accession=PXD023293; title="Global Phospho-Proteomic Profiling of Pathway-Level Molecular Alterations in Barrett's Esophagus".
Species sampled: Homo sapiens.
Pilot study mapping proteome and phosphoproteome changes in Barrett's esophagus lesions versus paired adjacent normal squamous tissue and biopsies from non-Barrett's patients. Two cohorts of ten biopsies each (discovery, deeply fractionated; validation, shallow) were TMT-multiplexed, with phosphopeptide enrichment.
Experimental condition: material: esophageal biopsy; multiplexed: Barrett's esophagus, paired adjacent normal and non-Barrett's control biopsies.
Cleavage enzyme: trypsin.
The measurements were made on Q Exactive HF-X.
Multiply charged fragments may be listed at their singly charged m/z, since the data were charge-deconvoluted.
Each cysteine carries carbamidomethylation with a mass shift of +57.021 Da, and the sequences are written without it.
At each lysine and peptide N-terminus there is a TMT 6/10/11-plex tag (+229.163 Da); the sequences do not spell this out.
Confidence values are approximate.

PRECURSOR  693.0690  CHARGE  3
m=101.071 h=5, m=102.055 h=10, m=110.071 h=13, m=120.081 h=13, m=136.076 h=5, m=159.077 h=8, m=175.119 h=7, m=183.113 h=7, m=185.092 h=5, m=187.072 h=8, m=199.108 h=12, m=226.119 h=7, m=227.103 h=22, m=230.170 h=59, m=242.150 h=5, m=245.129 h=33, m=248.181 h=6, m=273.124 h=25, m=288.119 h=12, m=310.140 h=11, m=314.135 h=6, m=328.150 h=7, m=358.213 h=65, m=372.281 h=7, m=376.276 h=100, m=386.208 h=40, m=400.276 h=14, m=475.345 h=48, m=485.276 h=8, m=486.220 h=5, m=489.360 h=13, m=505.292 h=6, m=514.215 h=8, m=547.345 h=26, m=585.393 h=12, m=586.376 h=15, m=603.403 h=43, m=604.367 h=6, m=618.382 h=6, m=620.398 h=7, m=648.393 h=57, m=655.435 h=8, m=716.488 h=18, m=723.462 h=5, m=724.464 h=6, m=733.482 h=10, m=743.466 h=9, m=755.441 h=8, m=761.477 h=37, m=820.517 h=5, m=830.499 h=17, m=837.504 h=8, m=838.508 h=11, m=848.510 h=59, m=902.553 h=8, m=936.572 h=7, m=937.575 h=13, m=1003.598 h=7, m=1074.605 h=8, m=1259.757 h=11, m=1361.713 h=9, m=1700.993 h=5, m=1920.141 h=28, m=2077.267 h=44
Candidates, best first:
1. GLFTISPETGEIQVK (0.99)
Formula: C89[13C]8H159N19[15N]2O28; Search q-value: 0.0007; Taxon: Homo sapiens; Observed mass: 2076.185 Da
Identified fragments:
101.071 → imm Q
102.055 → imm E
120.081 → imm F
159.077 → int. TG
185.092 → int. SP
187.072 → int. GE
199.108 → int. PE-28
227.103 → int. PE
230.170 → whole tag
242.150 → int. IQ
288.119 → int. ETG
310.140 → int. PET-18
314.135 → int. SPE
328.150 → int. PET
372.281 → a2
376.276 → y1
400.276 → b2
475.345 → y2
514.215 → int. PETGE
547.345 → b3
585.393 → y3-18
586.376 → y3-17
603.403 → y3
620.398 → a4
648.393 → b4
716.488 → y4
733.482 → a5
743.466 → b5-18
761.477 → b5
820.517 → a6
830.499 → b6-18
848.510 → b6
902.553 → y6
1003.598 → y7
1074.605 → b8
1361.713 → b11